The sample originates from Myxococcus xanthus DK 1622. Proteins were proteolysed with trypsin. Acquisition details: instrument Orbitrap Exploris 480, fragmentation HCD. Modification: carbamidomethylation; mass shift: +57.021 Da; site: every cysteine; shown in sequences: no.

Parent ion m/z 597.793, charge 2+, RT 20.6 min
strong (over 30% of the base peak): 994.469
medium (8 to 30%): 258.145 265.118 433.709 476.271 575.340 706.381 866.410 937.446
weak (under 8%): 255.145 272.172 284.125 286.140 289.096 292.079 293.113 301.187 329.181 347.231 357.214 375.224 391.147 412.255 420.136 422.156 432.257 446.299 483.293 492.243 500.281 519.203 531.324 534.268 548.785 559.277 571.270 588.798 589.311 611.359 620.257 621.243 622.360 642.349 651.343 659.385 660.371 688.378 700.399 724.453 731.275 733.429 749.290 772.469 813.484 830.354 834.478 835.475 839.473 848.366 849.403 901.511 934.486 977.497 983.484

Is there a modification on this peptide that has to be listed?
Modifications to report: none.

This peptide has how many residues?
11 residues in total.

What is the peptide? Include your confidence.
SIGACMVTEVK, strong

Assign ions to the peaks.
b3 258.145 | int GAC 289.096 | int CM 292.079 | a4 301.187 | b4 329.181 | y3-H2O 357.214 | y3 375.224 | int CMV 391.147 | int GACM 420.136 | y7++ 433.709 | y4 476.271 | y5 575.340 | b6 620.257 | y6 706.381 | y7 866.410 | y8 937.446 | y9 994.469